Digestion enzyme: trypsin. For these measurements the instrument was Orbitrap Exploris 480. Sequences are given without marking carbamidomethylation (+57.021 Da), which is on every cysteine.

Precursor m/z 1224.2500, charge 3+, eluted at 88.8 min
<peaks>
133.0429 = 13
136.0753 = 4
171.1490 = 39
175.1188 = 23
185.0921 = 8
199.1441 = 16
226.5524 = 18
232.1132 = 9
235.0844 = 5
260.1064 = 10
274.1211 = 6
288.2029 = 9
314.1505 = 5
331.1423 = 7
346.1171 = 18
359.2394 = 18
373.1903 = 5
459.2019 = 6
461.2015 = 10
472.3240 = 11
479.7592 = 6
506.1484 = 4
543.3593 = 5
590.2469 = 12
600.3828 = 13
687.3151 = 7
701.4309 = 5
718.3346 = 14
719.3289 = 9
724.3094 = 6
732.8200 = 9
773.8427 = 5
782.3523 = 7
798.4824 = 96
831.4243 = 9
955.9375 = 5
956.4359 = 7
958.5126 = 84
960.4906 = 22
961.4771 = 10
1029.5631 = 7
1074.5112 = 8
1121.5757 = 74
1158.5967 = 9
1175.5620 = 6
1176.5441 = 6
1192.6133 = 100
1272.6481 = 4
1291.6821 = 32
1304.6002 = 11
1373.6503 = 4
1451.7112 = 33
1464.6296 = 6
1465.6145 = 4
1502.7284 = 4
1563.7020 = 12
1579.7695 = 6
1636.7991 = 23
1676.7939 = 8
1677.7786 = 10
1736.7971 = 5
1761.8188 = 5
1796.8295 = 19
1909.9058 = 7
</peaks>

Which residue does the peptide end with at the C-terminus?
Arginine, written R.

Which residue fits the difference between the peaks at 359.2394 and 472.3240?
They sit 113.0846 apart, and that matches leucine or isoleucine (L/I) (residue mass 113.0841).

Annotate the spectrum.
175.1188 [y(1)+ +R]; 288.2029 [y(2)+ +I]; 359.2394 [y(3)+ +A]; 472.3240 [y(4)+ +L]; 543.3593 [y(5)+ +A]; 600.3828 [y(6)+ +G]; 701.4309 [y(7)+ +T]; 798.4824 [y(8)+ +P]; 958.5126 [y(9)+ +C]; 479.7592 [y(9)++]; 1121.5757 [y(10)+ +Y]; 1192.6133 [y(11)+ +A]; 1291.6821 [y(12)+ +V]; 1451.7112 [y(13)+ +C]; 1579.7695 [y(14)+ +Q]; 1636.7991 [y(15)+ +G]; 1796.8295 [y(16)+ +C]; 1909.9058 [y(17)+ +L]; 1736.7971 [y(30)++]; 199.1441 [b(2)+ +VV]; 1029.5631 [b(9)+]; 1158.5967 [b(10)+ +E]; 1272.6481 [b(11)+ +N]; 1502.7284 [b(13)+ +TE]; 171.1490 [a(2)+]; 185.0921 [int. PS]; 232.1132 [int. CV-CO]; 260.1064 [int. CV]; 274.1211 [int. LC]; 331.1423 [int. LCG]; 346.1171 [int. CGQ]; 373.1903 [int. CVL]; 459.2019 [int. LCGQ]; 461.2015 [int. PSFE]; 506.1484 [int. CGQC]; 590.2469 [int. PSFEE]; 133.0429 [C(cam) immonium]; 136.0753 [Y immonium]

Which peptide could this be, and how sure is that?
1. VVPSFEEKLENTECVLCGQCVAYCPTGALAIR: 0.99

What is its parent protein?
Hydrogenase, Fe-only (Ferpe_0862, H9UBT3), residues 174 to 205.

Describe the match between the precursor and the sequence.
Taking 1224.2506 as the calculated m/z, the error equals -0.5 ppm.

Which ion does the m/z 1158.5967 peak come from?
The ion observed at m/z 1158.5967 is b(10)+. It represents the first 10 residues (VVPSFEEKLE), charge 1+.